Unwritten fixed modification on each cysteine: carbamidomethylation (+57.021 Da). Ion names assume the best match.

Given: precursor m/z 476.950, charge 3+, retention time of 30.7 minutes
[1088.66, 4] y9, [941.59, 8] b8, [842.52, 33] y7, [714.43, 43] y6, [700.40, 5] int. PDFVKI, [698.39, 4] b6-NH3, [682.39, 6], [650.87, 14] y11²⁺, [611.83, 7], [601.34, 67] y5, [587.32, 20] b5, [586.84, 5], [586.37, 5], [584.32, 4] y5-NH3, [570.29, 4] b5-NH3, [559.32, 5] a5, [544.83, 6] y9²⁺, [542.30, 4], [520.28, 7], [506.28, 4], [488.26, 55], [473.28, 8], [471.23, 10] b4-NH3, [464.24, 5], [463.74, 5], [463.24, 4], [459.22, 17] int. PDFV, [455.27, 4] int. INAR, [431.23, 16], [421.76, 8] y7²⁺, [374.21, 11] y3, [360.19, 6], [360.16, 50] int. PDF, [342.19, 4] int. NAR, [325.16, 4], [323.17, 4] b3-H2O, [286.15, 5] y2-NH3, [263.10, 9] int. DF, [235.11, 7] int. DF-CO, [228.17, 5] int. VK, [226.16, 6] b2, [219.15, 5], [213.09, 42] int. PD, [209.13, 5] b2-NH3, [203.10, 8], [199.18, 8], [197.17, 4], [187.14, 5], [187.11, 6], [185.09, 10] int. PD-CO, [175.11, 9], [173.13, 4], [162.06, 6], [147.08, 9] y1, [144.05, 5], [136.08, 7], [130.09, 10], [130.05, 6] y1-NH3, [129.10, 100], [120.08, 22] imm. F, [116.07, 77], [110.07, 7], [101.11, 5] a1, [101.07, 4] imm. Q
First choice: KPDFVKIINARQ
Confidence in the match: very strong
PTMs: none
Molecular formula: C65H109N19O17
Monoisotopic mass: 1427.8249 Da
Share of listed intensity explained: 53%
Cleavages seen: 9 of 11
Precursor neutral mass: 1427.828 Da
Order not fixed by the main ion series: F4-V5, A10-R11

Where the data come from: The sample derives from Macrostomum lignano. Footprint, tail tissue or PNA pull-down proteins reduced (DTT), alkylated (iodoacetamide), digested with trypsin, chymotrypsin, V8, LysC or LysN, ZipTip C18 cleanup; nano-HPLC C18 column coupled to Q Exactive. Recorded for this sample: strain: DV1; material: tail tissue; extract: deglycosylated. Digestion protease: Lys-N. Measured on Q Exactive (HCD).